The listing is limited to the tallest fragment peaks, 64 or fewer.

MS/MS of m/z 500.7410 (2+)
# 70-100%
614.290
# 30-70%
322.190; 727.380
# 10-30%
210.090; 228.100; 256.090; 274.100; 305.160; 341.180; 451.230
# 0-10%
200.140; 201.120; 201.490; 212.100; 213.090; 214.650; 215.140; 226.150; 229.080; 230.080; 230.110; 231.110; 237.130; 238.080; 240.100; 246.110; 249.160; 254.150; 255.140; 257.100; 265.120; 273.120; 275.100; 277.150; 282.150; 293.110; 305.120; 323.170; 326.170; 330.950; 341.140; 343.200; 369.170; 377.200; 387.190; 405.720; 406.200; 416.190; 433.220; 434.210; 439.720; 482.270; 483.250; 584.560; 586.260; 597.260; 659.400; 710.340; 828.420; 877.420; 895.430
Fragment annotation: y2 +FR at 322.190, y3 +E at 451.230, y4 +Y at 614.290, y5 +L at 727.380, y6 +T at 828.420, b3 +DGT at 274.100, b4 +L at 387.190, y2-NH3 at 305.160, y3-H2O at 433.220, y3-NH3 at 434.210, y4-NH3 at 597.260, y5-NH3 at 710.340, y6-NH3++ at 406.200, b3-H2O at 256.090, b4-H2O at 369.170, a3 at 246.110, int TL at 215.140
Suggested sequence: DGTLYEFR
Reliability: 99%
Modifications: none
Monoisotopic mass: 999.4662 Da
Matched intensity: 69%
Backbone bonds with an ion: 5 of 7
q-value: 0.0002

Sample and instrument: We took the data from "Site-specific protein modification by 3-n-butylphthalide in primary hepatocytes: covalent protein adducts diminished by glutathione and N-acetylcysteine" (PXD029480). The sample analysed here came from Rattus norvegicus. Protease for the digest: trypsin. Instrument: Q Exactive HF-X.